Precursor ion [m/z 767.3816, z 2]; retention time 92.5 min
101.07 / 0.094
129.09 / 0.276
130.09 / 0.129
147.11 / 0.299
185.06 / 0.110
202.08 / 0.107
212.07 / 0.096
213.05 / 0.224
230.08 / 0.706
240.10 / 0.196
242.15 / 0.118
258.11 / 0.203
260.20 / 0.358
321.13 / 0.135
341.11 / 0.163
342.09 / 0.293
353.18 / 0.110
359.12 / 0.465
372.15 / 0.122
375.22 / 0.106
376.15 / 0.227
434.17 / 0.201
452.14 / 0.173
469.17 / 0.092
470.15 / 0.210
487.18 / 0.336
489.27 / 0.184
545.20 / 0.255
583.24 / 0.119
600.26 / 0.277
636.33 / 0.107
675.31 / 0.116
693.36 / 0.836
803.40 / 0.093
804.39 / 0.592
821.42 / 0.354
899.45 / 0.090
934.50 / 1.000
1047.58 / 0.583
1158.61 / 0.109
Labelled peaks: 101.07 immonium Q, 130.09 y1-NH3, 202.08 a2, 212.07 b2-H2O, 213.05 b2-NH3, 230.08 b2, 240.10 internal EQ-H2O, 242.15 internal QL, 258.11 internal EQ, 260.20 y2, 341.11 b3-H2O, 342.09 b3-NH3, 359.12 b3, 372.15 internal NEQ, 375.22 y3, 434.17 internal GFND, 469.17 b4-H2O, 470.15 b4-NH3, 487.18 b4, 489.27 y4, 583.24 b5-NH3, 600.26 b5, 636.33 y5, 693.36 y6, 803.40 y7-H2O, 804.39 y7-NH3, 821.42 y7, 934.50 y8, 1047.58 y9, 1158.61 y10-NH3
ID: DNEQLLQGFNDIK, probability 0.99
Mods: none; Formula: C66H104N18O24; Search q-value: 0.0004; Protein's organism: Paramecium tetraurelia; Order not fixed by the main ion series: D1-N2, I12-K13

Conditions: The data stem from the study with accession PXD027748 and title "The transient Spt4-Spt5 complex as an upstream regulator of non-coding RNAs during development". The sample originates from Paramecium tetraurelia. Proteins were subjected to digestion with trypsin. Instrument | Q Exactive.